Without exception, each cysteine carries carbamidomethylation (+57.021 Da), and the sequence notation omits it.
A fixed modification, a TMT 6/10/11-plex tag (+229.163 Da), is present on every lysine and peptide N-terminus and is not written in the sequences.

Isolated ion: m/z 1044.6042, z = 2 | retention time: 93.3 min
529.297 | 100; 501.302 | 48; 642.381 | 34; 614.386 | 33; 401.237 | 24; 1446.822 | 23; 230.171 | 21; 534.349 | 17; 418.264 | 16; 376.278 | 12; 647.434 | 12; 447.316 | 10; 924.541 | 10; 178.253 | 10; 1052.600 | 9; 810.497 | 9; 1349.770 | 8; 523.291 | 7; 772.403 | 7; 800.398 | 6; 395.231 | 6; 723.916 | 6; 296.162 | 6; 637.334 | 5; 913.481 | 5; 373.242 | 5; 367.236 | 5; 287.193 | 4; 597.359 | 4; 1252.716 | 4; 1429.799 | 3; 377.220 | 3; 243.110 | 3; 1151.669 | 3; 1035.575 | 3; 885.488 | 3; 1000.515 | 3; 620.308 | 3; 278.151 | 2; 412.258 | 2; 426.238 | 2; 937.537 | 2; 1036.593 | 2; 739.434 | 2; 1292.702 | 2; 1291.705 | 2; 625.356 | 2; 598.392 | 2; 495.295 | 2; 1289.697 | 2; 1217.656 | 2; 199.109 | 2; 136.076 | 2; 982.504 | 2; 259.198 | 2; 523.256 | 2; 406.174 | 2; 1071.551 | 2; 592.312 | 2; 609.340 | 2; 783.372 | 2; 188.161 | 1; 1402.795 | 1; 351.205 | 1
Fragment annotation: 376.28 y1; 447.32 y2; 534.35 y3; 647.43 y4; 810.50 y5; 924.54 y6; 1052.60 y7; 1151.67 y8; 1252.72 y9; 1349.77 y10; 1446.82 y11; 723.92 y11^2+; 287.19 b1; 401.24 b2; 529.30 b3; 642.38 b4; 739.43 b5; 937.54 b7; 1035.58 y7-NH3; 1429.80 y11-NH3; 625.36 b4-NH3; 259.20 a1; 373.24 a2; 501.30 a3; 614.39 a4; 199.11 internal-PT; 243.11 internal-NQ; 278.15 internal-PPT-H2O; 296.16 internal-PPT; 395.23 internal-PPTV; 406.17 internal-QNY; 426.24 internal-PTVQ; 523.29 internal-PPTVQ; 637.33 internal-PPTVQN; 136.08 imm(Y); 230.17 whole tag
Proposed sequence: GNQIPPTVQNYLSAK [99%]
Elemental formula: C88[13C]8H156N22[15N]2O27
Calculated mass: 2087.1781 Da
Precursor mass error: +7.5 ppm
Backbone bonds with an ion: 14 of 14
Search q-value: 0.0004
Precursor neutral mass: 2087.194 Da
Order not fixed by the main ion series: none

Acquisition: Biological source: Desulfitobacterium hafniense DCB-2. Conditions of this sample: strain: DCB-2; material: cells; extract: OFF-Gel peptide fraction; fraction: 12. Cleaved with trypsin. Tandem mass spectra were obtained on Orbitrap Fusion Lumos by means of HCD fragmentation.